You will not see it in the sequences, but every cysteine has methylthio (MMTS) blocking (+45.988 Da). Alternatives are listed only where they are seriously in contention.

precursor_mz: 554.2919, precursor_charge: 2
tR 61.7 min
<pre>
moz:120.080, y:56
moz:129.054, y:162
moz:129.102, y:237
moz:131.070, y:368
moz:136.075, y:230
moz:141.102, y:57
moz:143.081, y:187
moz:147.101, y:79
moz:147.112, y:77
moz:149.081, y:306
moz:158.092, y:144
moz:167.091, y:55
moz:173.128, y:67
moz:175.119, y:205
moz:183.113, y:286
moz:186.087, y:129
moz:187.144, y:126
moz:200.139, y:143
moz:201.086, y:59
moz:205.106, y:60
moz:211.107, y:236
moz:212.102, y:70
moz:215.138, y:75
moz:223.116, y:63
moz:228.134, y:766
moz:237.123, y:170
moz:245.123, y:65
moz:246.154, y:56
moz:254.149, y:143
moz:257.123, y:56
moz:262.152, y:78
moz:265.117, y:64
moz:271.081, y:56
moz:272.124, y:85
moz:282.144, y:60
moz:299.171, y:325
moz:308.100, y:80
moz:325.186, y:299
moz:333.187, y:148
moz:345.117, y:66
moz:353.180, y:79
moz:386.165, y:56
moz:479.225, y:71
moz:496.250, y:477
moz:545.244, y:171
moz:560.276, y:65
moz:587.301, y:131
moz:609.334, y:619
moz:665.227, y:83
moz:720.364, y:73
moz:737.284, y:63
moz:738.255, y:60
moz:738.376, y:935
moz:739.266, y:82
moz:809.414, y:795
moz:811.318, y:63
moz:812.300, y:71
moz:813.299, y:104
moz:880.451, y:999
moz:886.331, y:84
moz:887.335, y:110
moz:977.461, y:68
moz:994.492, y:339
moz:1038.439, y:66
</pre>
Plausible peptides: {"LNAAEIYASR": "firm, 99%"}
Mods: none; Theoretical neutral mass: 1106.5720 Da; Explained intensity: 64%; Bond coverage: 9 of 9; Neutral mass: 1106.569 Da; Specificity: one end was not made by the enzyme; Residues whose order the peaks leave open: none
Fragment annotation: 136.075 [imm Y]; 143.081 [AA internal]; 158.092 [y1-NH3+]; 175.119 [y1+]; 186.087 [NA internal]; 200.139 [a2+]; 201.086 [AE internal]; 211.107 [b2-NH3+]; 228.134 [b2+]; 245.123 [y2-NH3+]; 257.123 [NAA internal]; 262.152 [y2+]; 272.124 [AAE internal]; 282.144 [b3-NH3+]; 299.171 [b3+]; 333.187 [y3+]; 353.180 [b4-NH3+]; 386.165 [NAAE internal]; 479.225 [y4-NH3+]; 496.250 [y4+]; 609.334 [y5+]; 720.364 [y6-H2O+]; 738.376 [y6+]; 809.414 [y7+]; 880.451 [y8+]; 977.461 [y9-NH3+]; 994.492 [y9+]

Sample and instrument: The sample is from Marchantia polymorpha. Protein cleavage by trypsin. These are HCD spectra acquired on Orbitrap Exploris 480.